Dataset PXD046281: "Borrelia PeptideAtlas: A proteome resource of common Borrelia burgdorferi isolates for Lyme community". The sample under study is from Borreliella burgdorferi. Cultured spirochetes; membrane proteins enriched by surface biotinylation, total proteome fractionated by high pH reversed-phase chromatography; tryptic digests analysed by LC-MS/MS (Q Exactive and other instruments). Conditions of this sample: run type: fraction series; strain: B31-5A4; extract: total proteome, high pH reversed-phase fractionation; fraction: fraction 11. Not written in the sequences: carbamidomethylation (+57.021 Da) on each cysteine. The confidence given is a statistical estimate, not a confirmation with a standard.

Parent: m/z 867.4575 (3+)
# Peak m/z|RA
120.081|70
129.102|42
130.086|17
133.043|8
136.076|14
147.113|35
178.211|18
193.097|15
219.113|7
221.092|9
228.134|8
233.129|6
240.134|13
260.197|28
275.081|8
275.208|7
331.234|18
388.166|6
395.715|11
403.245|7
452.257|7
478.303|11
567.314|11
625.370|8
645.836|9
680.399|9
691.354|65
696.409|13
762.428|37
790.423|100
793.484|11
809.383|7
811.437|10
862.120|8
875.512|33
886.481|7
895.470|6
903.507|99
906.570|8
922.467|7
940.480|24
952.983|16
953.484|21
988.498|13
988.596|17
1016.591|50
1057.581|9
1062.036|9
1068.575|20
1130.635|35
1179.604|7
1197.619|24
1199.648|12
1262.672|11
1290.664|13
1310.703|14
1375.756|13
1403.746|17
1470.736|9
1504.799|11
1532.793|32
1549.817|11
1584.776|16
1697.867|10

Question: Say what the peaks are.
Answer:
790.423 → b7
903.507 → b8
120.081 → imm F
691.354 → b6
1016.591 → b9
129.102 → y1-H2O
762.428 → a7
147.113 → y1
1130.635 → b10
875.512 → a8
1532.793 → b13
260.197 → y2
1197.619 → y10
940.480 → y8
953.484 → b16++ isotope
1068.575 → y9
331.234 → y3
988.596 → a9
130.086 → y1-NH3
1403.746 → b12
952.983 → b16++
1584.776 → y13
1310.703 → y11
988.498 → b17++
696.409 → y6
1290.664 → b11
1375.756 → a12
1504.799 → a13
395.715 → b7++
1262.672 → a11
478.303 → y4
811.437 → y7
1697.867 → y14
645.836 → b11++
1062.036 → b18++
1470.736 → y12
625.370 → y5
228.134 → int(LN)
275.081 → int(NC)
133.043 → imm C(cam)
219.113 → int(AF)
922.467 → y8-H2O
452.257 → b8++
886.481 → b8-NH3
1179.604 → y10-H2O
403.245 → b3
388.166 → int(LNC)
895.470 → b15++

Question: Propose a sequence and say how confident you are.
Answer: RFVSSNVILNCLEKEDAFFALK
Match confidence: 99%

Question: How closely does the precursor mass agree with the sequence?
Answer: We calculate m/z 867.4562, so the error is +1.5 ppm.